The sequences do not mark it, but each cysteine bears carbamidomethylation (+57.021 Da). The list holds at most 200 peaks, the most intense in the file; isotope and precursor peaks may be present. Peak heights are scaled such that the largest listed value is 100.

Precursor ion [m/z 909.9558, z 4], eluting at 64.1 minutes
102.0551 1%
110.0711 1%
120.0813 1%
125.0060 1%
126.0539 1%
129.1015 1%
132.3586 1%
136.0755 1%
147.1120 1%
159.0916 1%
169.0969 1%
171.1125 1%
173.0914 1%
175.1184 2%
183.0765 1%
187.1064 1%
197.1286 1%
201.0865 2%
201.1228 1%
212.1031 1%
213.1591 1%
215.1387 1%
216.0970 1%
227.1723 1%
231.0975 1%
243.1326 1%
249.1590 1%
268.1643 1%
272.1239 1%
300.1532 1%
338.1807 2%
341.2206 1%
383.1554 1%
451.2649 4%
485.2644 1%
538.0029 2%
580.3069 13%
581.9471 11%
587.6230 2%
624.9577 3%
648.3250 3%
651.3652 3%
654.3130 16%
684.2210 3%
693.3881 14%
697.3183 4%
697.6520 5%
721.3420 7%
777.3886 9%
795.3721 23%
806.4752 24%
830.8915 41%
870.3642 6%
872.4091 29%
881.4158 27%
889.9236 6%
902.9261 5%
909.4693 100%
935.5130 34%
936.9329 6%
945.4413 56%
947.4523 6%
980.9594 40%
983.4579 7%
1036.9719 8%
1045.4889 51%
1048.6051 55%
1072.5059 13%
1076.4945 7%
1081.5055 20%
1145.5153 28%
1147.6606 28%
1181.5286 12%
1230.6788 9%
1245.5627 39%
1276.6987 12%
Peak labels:
175.1184 → y1+ +R
338.1807 → y2+ +Y
451.2649 → y3+ +L
580.3069 → y4+ +E
693.3881 → y5+ +L
806.4752 → y6+ +I
935.5130 → y7+ +E
1048.6051 → y8+ +L
1147.6606 → y9+ +V
1276.6987 → y10+ +E
947.4523 → b7+
1076.4945 → b8+ +E
795.3721 → b13++
830.8915 → b14++ +A
881.4158 → b15++ +T
945.4413 → b16++ +Q
980.9594 → b17++ +A
654.3130 → b17+++
1045.4889 → b18++ +E
697.3183 → b18+++
1145.5153 → b20++ +AE
1245.5627 → b22++ +AE
872.4091 → b15-H2O++
936.9329 → b16-NH3++
1036.9719 → b18-NH3++
1072.5059 → b19-NH3++
173.0914 → TA internal
183.0765 → AE-H2O internal
201.0865 → AE internal
213.1591 → VL internal
215.1387 → LE-CO internal
227.1723 → IL internal
243.1326 → LE internal
272.1239 → AEA internal
300.1532 → AEV internal
102.0551 → imm. E
110.0711 → imm. H
120.0813 → imm. F
136.0755 → imm. Y
159.0916 → imm. W
697.6520 → b18+++ isotope
Ranking: {"SREFLWQEGHTAFATQAEAEAEVLEILELYR": "99%"}
PTMs: none
Formula: C164H246N42O52
Monoisotopic mass: 3635.7896 Da
Precursor mass error: +1.2 ppm
Share of listed intensity explained: 73%
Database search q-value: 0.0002
Source protein: proline--tRNA ligase (PPAR00522_LOCUS13605, A0A7S0V630)
Location: 210-240
Observed mass: 3635.794 Da

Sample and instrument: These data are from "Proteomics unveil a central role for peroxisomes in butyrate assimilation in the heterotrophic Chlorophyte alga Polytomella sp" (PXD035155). Biological source: Polytomella sp. SAG 198.80. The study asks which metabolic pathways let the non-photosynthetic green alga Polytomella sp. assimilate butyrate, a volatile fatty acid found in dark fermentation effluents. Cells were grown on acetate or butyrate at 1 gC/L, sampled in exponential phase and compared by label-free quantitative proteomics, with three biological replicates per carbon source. Sample conditions: strain: SAG 198.80; material: cells; medium: HAP medium with acetate (1 gC/L); time: exponential growth phase. Proteolysis: trypsin. Tandem mass spectra were obtained on Q Exactive HF.